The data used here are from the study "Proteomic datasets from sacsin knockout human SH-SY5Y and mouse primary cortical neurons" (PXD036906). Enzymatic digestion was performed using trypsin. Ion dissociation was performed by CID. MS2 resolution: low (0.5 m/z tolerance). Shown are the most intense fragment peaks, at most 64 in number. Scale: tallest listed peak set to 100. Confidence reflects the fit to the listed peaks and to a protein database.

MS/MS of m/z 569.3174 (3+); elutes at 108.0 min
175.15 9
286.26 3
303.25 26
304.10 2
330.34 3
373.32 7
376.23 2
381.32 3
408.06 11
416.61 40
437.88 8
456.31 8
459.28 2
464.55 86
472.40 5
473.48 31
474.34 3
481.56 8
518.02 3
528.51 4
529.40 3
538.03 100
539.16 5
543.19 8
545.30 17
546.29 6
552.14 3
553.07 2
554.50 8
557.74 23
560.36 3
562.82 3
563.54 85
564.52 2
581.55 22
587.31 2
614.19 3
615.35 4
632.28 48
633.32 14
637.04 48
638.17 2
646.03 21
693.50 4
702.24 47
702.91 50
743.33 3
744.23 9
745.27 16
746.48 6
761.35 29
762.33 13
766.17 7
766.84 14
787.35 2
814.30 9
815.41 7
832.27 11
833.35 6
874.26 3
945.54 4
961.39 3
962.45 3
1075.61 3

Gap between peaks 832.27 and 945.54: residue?
The gap is 113.27, which matches leucine or isoleucine (L/I), residue mass 113.08.

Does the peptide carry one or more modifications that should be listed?
Yes, modified as follows: a TMT 6/10/11-plex tag on the N-terminus.

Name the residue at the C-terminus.
R, arginine.

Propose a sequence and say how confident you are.
(tmt)-VATMLSLESELQR - 0.99

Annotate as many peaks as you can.
y9++ or b8++ (538.03), b7-H2O++ (464.55), precursor-H2O+++ (563.54), y5 or b4 (632.28), b10-H2O++ (637.04), b11++ (702.24), b6++ (416.61), b7++ (473.48), y6 (761.35), y2 (303.25), b9++ (581.55), b10++ (646.03), y4 (545.30), b5 (745.27), b12++ (766.84), y6 isotope (762.33), b6 (832.27), y1 (175.15), y6-NH3 (744.23), b6-H2O (814.30), y8++ (481.56), y7++ (437.88), b6 isotope (833.35), y4 isotope (546.29), b7 (945.54), y6++ (381.32), y8 (961.39)

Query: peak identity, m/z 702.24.
It is b11++ at m/z 702.24: the first 11 residues (VATMLSLESEL), charge 2+.